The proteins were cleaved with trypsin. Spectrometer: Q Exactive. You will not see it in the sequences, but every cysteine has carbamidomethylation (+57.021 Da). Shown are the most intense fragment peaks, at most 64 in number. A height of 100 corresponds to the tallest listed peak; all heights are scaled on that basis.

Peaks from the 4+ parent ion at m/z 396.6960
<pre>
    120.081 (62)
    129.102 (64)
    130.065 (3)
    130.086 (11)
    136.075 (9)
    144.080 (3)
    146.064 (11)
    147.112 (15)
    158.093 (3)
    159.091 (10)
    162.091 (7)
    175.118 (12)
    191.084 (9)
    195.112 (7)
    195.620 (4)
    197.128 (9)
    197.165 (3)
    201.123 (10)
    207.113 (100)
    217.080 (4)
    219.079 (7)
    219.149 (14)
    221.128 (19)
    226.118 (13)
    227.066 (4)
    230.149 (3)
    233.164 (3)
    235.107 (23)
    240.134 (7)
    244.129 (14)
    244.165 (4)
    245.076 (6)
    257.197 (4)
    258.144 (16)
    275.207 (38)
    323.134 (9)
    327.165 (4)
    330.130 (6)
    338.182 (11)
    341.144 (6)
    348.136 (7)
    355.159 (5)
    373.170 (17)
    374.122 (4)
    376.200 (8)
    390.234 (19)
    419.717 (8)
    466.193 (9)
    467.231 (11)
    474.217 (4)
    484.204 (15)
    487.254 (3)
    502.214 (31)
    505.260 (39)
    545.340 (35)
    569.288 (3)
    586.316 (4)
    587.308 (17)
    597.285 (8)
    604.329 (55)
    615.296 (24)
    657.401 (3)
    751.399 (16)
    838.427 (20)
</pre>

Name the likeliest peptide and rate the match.
KEDELMSFVDDKK [0.99]

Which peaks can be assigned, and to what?
120.08 is F immonium, 129.10 is y1-H2O, 130.09 is y1-NH3, 147.11 is y1, 191.08 is int(MS-CO), 195.62 is y3^2, 207.11 is int(SF-CO), 217.08 is int(ED-CO), 219.08 is int(MS), 227.07 is int(ED-H2O), 230.15 is a2, 235.11 is int(SF), 240.13 is b2-H2O, 244.13 is y4-H2O^2, 245.08 is int(ED), 257.20 is y2-H2O, 258.14 is b2, 275.21 is y2, 330.13 is int(VDD), 355.16 is b3-H2O, 373.17 is b3, 376.20 is y6^2, 390.23 is y3, 419.72 is y7^2, 474.22 is a4, 484.20 is b4-H2O, 487.25 is y4-H2O, 502.21 is b4, 505.26 is y4, 586.32 is y5-H2O, 587.31 is y5-NH3, 597.29 is b5-H2O, 604.33 is y5, 615.30 is b5, 751.40 is y6, 838.43 is y7

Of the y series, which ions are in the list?
y1, y2, y3, y4, y5, y6 and y7.

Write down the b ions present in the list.
b2, b3, b4 and b5.

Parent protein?
Thioredoxin-related transmembrane protein 1,Thioredoxin-related transmembrane protein 4 (MEDL_69172, A0A8S3VL69), residues 88 to 100.